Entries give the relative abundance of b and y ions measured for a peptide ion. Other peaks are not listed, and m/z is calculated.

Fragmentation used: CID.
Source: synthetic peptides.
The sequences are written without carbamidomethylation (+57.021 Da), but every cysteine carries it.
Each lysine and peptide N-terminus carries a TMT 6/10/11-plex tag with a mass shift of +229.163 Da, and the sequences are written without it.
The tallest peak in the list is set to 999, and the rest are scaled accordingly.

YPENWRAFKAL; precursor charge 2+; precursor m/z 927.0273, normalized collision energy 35
ion at 393.234, 420 "b1"
ion at 490.286, 10 "b2"
ion at 538.280, 20 "b6++"
ion at 560.397, 80 "y3"
ion at 617.867, 230 "y8++"
ion at 619.329, 210 "b3"
ion at 647.333, 30 "b8++"
ion at 682.388, 30 "y9++"
ion at 707.465, 70 "y4"
ion at 730.914, 400 "y10++"
ion at 733.372, 70 "b4"
ion at 778.502, 170 "y5"
ion at 825.961, 719 "b9++"
ion at 861.480, 699 "b10++"
ion at 919.451, 10 "b5"
ion at 934.604, 50 "y6"
ion at 1075.552, 90 "b6"
ion at 1120.683, 70 "y7"
ion at 1146.589, 20 "b7"
ion at 1234.726, 250 "y8"
ion at 1293.658, 70 "b8"
ion at 1363.768, 20 "y9"
ion at 1460.821, 999 "y10"

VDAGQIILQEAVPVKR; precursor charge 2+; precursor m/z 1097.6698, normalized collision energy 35
ion at 329.239, 50 "b1"
ion at 444.266, 360 "b2"
ion at 515.303, 70 "b3"
ion at 532.377, 30 "y2"
ion at 572.324, 150 "b4"
ion at 578.356, 40 "y8++"
ion at 631.445, 10 "y3"
ion at 691.440, 40 "y10++"
ion at 700.383, 470 "b5"
ion at 728.498, 999 "y4"
ion at 747.982, 50 "y11++"
ion at 812.011, 50 "y12++"
ion at 813.467, 360 "b6"
ion at 827.566, 260 "y5"
ion at 840.522, 80 "y13++"
ion at 876.041, 769 "y14++"
ion at 898.604, 430 "y6"
ion at 926.551, 539 "b7"
ion at 933.554, 120 "y15++"
ion at 1010.614, 260 "b15++"
ion at 1027.646, 290 "y7"
ion at 1039.635, 470 "b8"
ion at 1155.705, 230 "y8"
ion at 1167.693, 270 "b9"
ion at 1268.789, 490 "y9"
ion at 1296.736, 240 "b10"
ion at 1367.773, 320 "b11"
ion at 1381.873, 380 "y10"
ion at 1466.842, 569 "b12"
ion at 1494.957, 120 "y11"
ion at 1563.894, 20 "b13"
ion at 1623.016, 20 "y12"
ion at 1662.963, 50 "b14"
ion at 1680.037, 100 "y13"
ion at 1751.074, 220 "y14"
ion at 1866.101, 110 "y15"

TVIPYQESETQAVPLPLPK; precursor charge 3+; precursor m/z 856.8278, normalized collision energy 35
ion at 342.236, 38 "y4++"
ion at 376.276, 115 "y1"
ion at 430.286, 26 "b2"
ion at 447.305, 115 "y6++"
ion at 473.328, 179 "y2"
ion at 496.839, 26 "y7++"
ion at 543.370, 167 "b3"
ion at 586.413, 26 "y3"
ion at 596.387, 13 "y9++"
ion at 640.423, 26 "b4"
ion at 646.911, 26 "y10++"
ion at 683.465, 192 "y4"
ion at 711.432, 13 "y11++"
ion at 754.948, 38 "y12++"
ion at 796.549, 38 "y5"
ion at 803.486, 103 "b5"
ion at 819.469, 154 "y13++"
ion at 893.602, 999 "y6"
ion at 931.545, 26 "b6"
ion at 965.030, 13 "y15++"
ion at 992.671, 64 "y7"
ion at 1013.557, 26 "y16++"
ion at 1060.588, 26 "b7"
ion at 1063.708, 26 "y8"
ion at 1070.099, 13 "y17++"
ion at 1119.633, 13 "y18++"
ion at 1147.620, 13 "b8"
ion at 1276.662, 13 "b9"
ion at 1675.874, 90 "b13"

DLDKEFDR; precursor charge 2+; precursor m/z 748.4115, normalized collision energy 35
ion at 345.197, 130 "b1"
ion at 437.214, 150 "y3"
ion at 458.281, 40 "b2"
ion at 462.261, 420 "y5++"
ion at 465.787, 10 "b4++"
ion at 519.775, 20 "y6++"
ion at 530.308, 30 "b5++"
ion at 566.257, 40 "y4"
ion at 573.308, 969 "b3"
ion at 576.317, 999 "y7++"
ion at 603.842, 80 "b6++"
ion at 661.356, 769 "b7++"
ion at 923.515, 939 "y5"
ion at 930.566, 40 "b4"
ion at 1038.542, 50 "y6"
ion at 1059.609, 210 "b5"
ion at 1151.626, 130 "y7"
ion at 1206.677, 20 "b6"
ion at 1321.704, 939 "b7"

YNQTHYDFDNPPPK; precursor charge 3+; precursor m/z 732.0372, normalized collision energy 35
ion at 285.694, 60 "y3++"
ion at 334.221, 230 "y4++"
ion at 376.276, 160 "y1"
ion at 437.224, 80 "b5++"
ion at 473.328, 190 "y2"
ion at 518.756, 100 "b6++"
ion at 570.381, 410 "y3"
ion at 576.270, 250 "b7++"
ion at 635.335, 70 "b3"
ion at 649.804, 140 "b8++"
ion at 661.335, 20 "y9++"
ion at 667.434, 869 "y4"
ion at 707.317, 420 "b9++"
ion at 736.383, 30 "b4"
ion at 764.339, 999 "b10++"
ion at 781.477, 170 "y5"
ion at 812.865, 500 "b11++"
ion at 861.391, 30 "b12++"
ion at 873.442, 100 "b5"
ion at 896.504, 60 "y6"
ion at 901.439, 20 "y13++"
ion at 1036.505, 20 "b6"
ion at 1043.572, 30 "y7"
ion at 1151.532, 20 "b7"
ion at 1158.599, 20 "y8"
ion at 1298.600, 10 "b8"
ion at 1413.627, 30 "b9"
ion at 1527.670, 70 "b10"

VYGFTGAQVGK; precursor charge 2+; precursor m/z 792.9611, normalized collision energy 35
ion at 329.239, 679 "b1"
ion at 376.276, 360 "y1"
ion at 433.297, 999 "y2"
ion at 445.269, 40 "y7++"
ion at 492.302, 440 "b2"
ion at 532.366, 519 "y3"
ion at 549.323, 350 "b3"
ion at 628.845, 130 "y10++"
ion at 660.424, 410 "y4"
ion at 696.392, 519 "b4"
ion at 731.461, 180 "y5"
ion at 788.483, 250 "y6"
ion at 797.440, 40 "b5"
ion at 854.461, 180 "b6"
ion at 889.530, 470 "y7"
ion at 925.498, 280 "b7"
ion at 1036.599, 160 "y8"
ion at 1053.557, 260 "b8"
ion at 1093.620, 410 "y9"
ion at 1152.625, 250 "b9"
ion at 1209.646, 30 "b10"
ion at 1256.684, 390 "y10"

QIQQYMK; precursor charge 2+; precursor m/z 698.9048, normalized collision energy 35
ion at 358.229, 979 "b1"
ion at 376.276, 460 "y1"
ion at 471.313, 509 "b2"
ion at 507.316, 480 "y2"
ion at 599.371, 559 "b3"
ion at 670.380, 669 "y3"
ion at 727.430, 420 "b4"
ion at 798.438, 509 "y4"
ion at 890.493, 460 "b5"
ion at 926.497, 819 "y5"
ion at 1021.534, 320 "b6"
ion at 1039.581, 999 "y6"

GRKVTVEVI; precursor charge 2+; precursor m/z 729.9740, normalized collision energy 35
ion at 360.213, 10 "y3"
ion at 443.293, 30 "b2"
ion at 450.313, 30 "b4++"
ion at 500.837, 50 "b5++"
ion at 550.371, 120 "b6++"
ion at 586.882, 220 "y8++"
ion at 614.893, 999 "b7++"
ion at 659.397, 40 "y6"
ion at 664.427, 539 "b8++"
ion at 800.551, 20 "b3"
ion at 899.619, 10 "b4"
ion at 1000.667, 10 "b5"
ion at 1016.655, 40 "y7"
ion at 1099.735, 30 "b6"
ion at 1172.756, 10 "y8"
ion at 1228.778, 50 "b7"

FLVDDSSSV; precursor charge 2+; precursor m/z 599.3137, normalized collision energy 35
ion at 205.118, 294 "y2"
ion at 292.150, 59 "y3"
ion at 377.239, 59 "b1"
ion at 490.323, 118 "b2"
ion at 494.209, 59 "y5"
ion at 589.391, 705 "b3"
ion at 609.236, 118 "y6"
ion at 704.418, 118 "b4"
ion at 819.445, 176 "b5"
ion at 906.477, 411 "b6"
ion at 993.509, 999 "b7"
ion at 1080.541, 176 "b8"

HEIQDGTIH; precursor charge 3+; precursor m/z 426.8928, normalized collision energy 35
ion at 156.077, 259 "y1"
ion at 184.118, 12 "b1++"
ion at 248.639, 200 "b2++"
ion at 269.161, 82 "y2"
ion at 305.182, 729 "b3++"
ion at 335.661, 223 "y6++"
ion at 367.229, 259 "b1"
ion at 369.211, 835 "b4++"
ion at 370.208, 317 "y3"
ion at 392.203, 118 "y7++"
ion at 426.724, 12 "b5++"
ion at 455.235, 59 "b6++"
ion at 496.272, 999 "b2"
ion at 505.759, 188 "b7++"
ion at 542.257, 694 "y5"
ion at 562.301, 59 "b8++"
ion at 609.356, 494 "b3"
ion at 670.315, 423 "y6"
ion at 737.414, 12 "b4"
ion at 783.400, 24 "y7"
ion at 1010.510, 12 "b7"